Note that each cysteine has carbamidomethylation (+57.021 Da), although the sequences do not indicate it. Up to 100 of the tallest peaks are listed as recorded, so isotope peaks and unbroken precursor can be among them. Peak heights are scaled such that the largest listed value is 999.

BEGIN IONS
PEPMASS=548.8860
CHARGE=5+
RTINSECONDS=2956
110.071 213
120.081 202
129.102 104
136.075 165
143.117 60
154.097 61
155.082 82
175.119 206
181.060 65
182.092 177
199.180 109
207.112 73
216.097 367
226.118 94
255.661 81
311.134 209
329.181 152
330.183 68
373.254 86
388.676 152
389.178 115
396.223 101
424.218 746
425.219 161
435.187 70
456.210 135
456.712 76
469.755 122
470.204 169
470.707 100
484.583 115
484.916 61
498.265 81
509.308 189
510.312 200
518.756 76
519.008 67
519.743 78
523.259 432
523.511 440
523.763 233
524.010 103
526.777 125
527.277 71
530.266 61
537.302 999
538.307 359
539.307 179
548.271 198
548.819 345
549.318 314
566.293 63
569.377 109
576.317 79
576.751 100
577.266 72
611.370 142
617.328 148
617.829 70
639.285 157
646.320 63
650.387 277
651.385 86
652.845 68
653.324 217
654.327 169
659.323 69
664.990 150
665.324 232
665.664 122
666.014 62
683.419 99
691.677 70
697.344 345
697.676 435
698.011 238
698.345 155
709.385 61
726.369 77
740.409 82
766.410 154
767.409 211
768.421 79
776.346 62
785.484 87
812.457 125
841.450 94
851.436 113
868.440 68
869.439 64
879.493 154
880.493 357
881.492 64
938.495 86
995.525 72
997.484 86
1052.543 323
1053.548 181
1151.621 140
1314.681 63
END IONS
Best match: (-17.03)-QAELLLPGAEFHHYVGGPTETHVVR (90%)
PTMs: cyclisation to pyroglutamate on the N-terminus; Chemical formula: C125H186N34O36; Precursor error: +6.1 ppm; Backbone bonds with an ion: 16 of 24; Source protein: Tripeptidyl-peptidase 1 (TPP1, O14773); Location: 128-152; Taxon: Homo sapiens; Stretches of unproven order: Q1-L6, G8-E10
Explained peaks: 175.12: y1+; 373.25: y3+; 510.31: y4+; 255.66: y4++; 611.37: y5+; 740.41: y6+; 841.45: y7+; 938.50: y8+; 469.76: y8++; 995.53: y9+; 498.27: y9++; 1052.54: y10+; 526.78: y10++; 1151.62: y11+; 576.32: y11++; 1314.68: y12+; 726.37: y13++; 484.58: y13+++; 530.27: y14+++; 868.44: y15++; 664.99: y18+++; 697.34: y19+++; 155.08: a2+; 226.12: int. PGA; 639.29: int. PGAEFH; 665.32: int. PTETHV; 110.07: imm. H; 120.08: imm. F; 136.08: imm. Y; 484.92: y13+++ isotope; 527.28: y10++ isotope; 697.68: y19+++ isotope; 698.01: y19+++ 2nd isotope; 698.35: y19+++ 3rd isotope; 1053.55: y10+ isotope

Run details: Taxon: Homo sapiens. Peptides were produced with trypsin as the protease. Fragment ions were generated by HCD.